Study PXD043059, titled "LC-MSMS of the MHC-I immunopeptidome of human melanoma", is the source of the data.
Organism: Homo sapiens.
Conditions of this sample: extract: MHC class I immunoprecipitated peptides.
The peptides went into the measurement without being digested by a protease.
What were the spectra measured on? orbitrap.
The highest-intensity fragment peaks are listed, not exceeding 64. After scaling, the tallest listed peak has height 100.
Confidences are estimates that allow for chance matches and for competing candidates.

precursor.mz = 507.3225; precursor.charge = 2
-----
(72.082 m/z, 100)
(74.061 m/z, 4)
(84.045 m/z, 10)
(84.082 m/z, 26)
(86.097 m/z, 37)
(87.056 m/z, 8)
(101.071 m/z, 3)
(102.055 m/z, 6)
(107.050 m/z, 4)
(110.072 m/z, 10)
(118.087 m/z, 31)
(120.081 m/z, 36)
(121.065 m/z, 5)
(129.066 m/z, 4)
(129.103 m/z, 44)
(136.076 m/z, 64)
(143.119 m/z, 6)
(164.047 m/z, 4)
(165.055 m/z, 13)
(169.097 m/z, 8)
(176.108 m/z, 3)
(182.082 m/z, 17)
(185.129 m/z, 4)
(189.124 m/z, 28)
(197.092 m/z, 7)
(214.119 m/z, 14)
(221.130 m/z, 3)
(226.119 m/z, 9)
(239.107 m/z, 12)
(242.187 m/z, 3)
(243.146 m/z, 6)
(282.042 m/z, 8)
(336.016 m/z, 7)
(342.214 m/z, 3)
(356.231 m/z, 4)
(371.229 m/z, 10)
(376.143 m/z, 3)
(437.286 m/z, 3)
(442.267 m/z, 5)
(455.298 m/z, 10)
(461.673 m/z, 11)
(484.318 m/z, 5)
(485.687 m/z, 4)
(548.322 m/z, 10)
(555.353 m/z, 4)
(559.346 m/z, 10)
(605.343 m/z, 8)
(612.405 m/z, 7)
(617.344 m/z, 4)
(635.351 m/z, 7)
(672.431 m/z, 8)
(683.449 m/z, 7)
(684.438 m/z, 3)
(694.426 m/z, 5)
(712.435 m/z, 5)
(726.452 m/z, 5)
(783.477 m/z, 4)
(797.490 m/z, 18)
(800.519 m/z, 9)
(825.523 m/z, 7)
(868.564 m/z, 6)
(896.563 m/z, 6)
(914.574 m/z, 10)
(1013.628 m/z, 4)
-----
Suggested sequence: VNKIKEIAV (confidence 0.99)
PTMs: none
Calculated mass: 1012.6281 Da
Error: +2.3 ppm
Bonds covered: 7 of 8
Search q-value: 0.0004
From protein: T-complex protein 1 subunit eta (CCT7, Q99832)
Position in protein: 133-141
Precursor neutral mass: 1012.630 Da
Stretches of unproven order: K5-E6
Fragment ions: 72.08 Imm-V, 86.10 Imm-L/I, 118.09 y1, 189.12 y2, 84.08 Imm-K-NH3, 214.12 b2, 914.57 y8, 371.23 internal-IKE, 455.30 b4, 559.35 y5, 84.05 Imm-E-H2O, 800.52 y7, 672.43 y6, 87.06 Imm-N, 197.09 b2-NH3, 825.52 b7, 896.56 b8, 102.06 Imm-E, 868.56 a8, 442.27 internal-KEIA, 712.44 b6, 694.43 b6-H2O, 356.23 internal-NKI, 437.29 b4-H2O, 342.21 b3, 684.44 a6